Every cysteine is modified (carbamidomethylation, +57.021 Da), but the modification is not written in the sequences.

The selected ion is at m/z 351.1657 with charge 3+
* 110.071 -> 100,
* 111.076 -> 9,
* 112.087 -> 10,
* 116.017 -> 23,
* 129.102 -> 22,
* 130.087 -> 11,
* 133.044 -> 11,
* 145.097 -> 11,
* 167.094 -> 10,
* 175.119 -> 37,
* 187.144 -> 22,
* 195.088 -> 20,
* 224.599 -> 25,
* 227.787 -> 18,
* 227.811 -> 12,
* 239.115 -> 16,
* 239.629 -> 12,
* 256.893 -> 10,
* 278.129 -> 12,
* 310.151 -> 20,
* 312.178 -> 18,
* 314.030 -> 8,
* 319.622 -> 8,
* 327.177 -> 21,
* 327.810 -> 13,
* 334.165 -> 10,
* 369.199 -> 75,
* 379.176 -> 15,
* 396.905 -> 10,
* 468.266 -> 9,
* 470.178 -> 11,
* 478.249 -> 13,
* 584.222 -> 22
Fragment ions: {"110.071": "H immonium", "111.076": "H immonium iso1", "112.087": "R-NH3 immonium", "133.044": "C(cam) immonium", "167.094": "GH-CO internal", "175.119": "y_1", "195.088": "GH internal", "239.115": "b_2", "310.151": "b_3", "312.178": "y_2", "369.199": "y_3", "468.266": "y_4", "470.178": "b_4", "584.222": "b_5"}
Peptide: HTACNVGHR 99%
Theoretical neutral mass: 1050.4777 Da
Error: -2.3 ppm
Explained intensity: 57%
Order not shown by the fragments: H1-T2

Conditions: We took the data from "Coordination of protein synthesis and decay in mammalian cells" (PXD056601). Sampled organism(s): Mus musculus. Protease: trypsin. The instrument in this experiment was Orbitrap Exploris 480; ions were fragmented by HCD.